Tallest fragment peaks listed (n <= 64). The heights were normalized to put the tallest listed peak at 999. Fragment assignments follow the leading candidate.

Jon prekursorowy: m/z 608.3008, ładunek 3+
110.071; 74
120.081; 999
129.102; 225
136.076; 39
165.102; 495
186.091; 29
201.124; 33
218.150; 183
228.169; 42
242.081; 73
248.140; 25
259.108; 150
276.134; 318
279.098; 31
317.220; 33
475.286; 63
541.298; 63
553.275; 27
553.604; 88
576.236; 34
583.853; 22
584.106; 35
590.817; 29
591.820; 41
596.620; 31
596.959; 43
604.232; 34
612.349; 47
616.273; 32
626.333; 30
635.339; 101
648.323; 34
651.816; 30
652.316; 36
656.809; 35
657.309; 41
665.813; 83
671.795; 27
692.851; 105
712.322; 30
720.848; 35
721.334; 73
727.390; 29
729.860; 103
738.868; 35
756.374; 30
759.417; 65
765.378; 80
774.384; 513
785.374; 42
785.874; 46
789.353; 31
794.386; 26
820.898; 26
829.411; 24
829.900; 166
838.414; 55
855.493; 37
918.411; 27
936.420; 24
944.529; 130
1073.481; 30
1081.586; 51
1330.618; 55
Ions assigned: immonium H = 110.071; immonium F = 120.081; immonium Y = 136.076; y2-NH3 = 201.124; y2 = 218.150; VK internal = 228.169; a2 = 248.140; b2-NH3 = 259.108; b2 = 276.134; YD internal = 279.098; y3 = 317.220; y5 = 475.286; y10²⁺ = 541.298; y11²⁺ = 591.820; y6 = 612.349; y12-H2O²⁺ = 626.333; y12²⁺ = 635.339; y13²⁺ = 692.851; y7 = 759.417; y14-H2O²⁺ = 765.378; y14²⁺ = 774.384; y15-H2O²⁺ = 829.411; y15-NH3²⁺ = 829.900; y15²⁺ = 838.414; y9 = 944.529; y10 = 1081.586
Proposed sequence: FQYDSTHGKFHGTVKA
How sure: secure, 99%
Lower-ranked matches: none
PTMs: none
Calculated mass: 1821.8798 Da
Intensity explained: 62%
Source protein: Glyceraldehyde-3-phosphate dehydrogenase (GAPDH, P04406)
Location: 47-62
Organism: Homo sapiens
Measured neutral mass: 1821.881 Da
Order taken from the database: G8-K9, G12-T13, K15-A16

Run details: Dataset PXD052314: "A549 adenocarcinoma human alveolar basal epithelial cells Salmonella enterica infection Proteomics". Organisms in this study: Escherichia coli and Homo sapiens. Sample conditions: strain: A549; material: cells. Enzyme field: none; sample not digested. Acquisition: HCD on Orbitrap Exploris 480.